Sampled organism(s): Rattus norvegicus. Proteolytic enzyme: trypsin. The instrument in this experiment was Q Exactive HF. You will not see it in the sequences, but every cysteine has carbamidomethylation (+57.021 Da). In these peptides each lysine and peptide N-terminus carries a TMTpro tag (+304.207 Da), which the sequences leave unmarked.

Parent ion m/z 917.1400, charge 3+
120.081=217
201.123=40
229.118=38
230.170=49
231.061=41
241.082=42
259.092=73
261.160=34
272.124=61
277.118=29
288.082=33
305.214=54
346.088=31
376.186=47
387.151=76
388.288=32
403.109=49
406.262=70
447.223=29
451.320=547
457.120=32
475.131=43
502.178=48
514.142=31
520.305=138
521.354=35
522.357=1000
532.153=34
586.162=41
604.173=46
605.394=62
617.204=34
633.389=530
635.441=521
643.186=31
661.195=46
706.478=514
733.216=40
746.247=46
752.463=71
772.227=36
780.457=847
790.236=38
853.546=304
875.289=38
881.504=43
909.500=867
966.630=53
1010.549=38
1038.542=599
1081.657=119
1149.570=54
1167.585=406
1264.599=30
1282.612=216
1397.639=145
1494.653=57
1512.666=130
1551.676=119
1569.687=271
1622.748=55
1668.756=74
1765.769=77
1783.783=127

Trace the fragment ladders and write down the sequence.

The neutral mass of the precursor (m/z 917.1400, 3+) is 2748.398 Da.

Take water plus a proton (19.018) as the start and read the y series from the C-terminus:
y1 451.320: +432.302 = K(+304.21)
y2 522.357: +71.037 = A
y3 635.441: +113.084 = L/I
y4 706.478: +71.037 = A
y5 853.546: +147.068 = F
y6 966.630: +113.084 = L/I
y7 1081.657: +115.027 = D
End of the y ladder to MH+: 1667.75 = residues not identified by this step

b series, read from the N-terminus, starting from a proton (1.007):
b1 406.262: +405.255 = T with the terminal +304.21
b2 520.305: +114.043 = N
b3 633.389: +113.084 = L/I
b4 780.457: +147.068 = F
b5 909.500: +129.043 = E
b6 1038.542: +129.042 = E
b7 1167.585: +129.043 = E
b8 1282.612: +115.027 = D
b9 1397.639: +115.027 = D
b10 1512.666: +115.027 = D
b11 1569.687: +57.021 = G
b12 1668.756: +99.069 = V
b13 1783.783: +115.027 = D

TNLFEEEDDDGVDLFAIAK matches; calculated mass 2748.399 Da. The ladders do not distinguish L from I.

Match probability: 0.99
Identified fragments:
m/z 120.08: imm. F
m/z 201.12: internal DL-CO
m/z 229.12: internal DL
m/z 231.06: internal DD
m/z 241.08: internal EE-H2O
m/z 259.09: internal EE
m/z 261.16: internal LF
m/z 272.12: internal DGV
m/z 277.12: internal FE
m/z 288.08: internal DDG
m/z 305.21: tag ion
m/z 346.09: internal DDD
m/z 376.19: internal DLF
m/z 387.15: internal DDGV
m/z 403.11: internal DDDG
m/z 406.26: b1
m/z 447.22: internal DLFA
m/z 451.32: y1
m/z 475.13: internal EDDD
m/z 520.31: b2
m/z 522.36: y2
m/z 605.39: a3
m/z 633.39: b3
m/z 635.44: y3
m/z 706.48: y4
m/z 752.46: a4
m/z 780.46: b4
m/z 853.55: y5
m/z 881.50: a5
m/z 909.50: b5
m/z 966.63: y6
m/z 1010.55: a6
m/z 1038.54: b6
m/z 1081.66: y7
m/z 1149.57: b7-H2O
m/z 1167.59: b7
m/z 1264.60: b8-H2O
m/z 1282.61: b8
m/z 1397.64: b9
m/z 1494.65: b10-H2O
m/z 1512.67: b10
m/z 1551.68: b11-H2O
m/z 1569.69: b11
m/z 1668.76: b12
m/z 1765.77: b13-H2O
m/z 1783.78: b13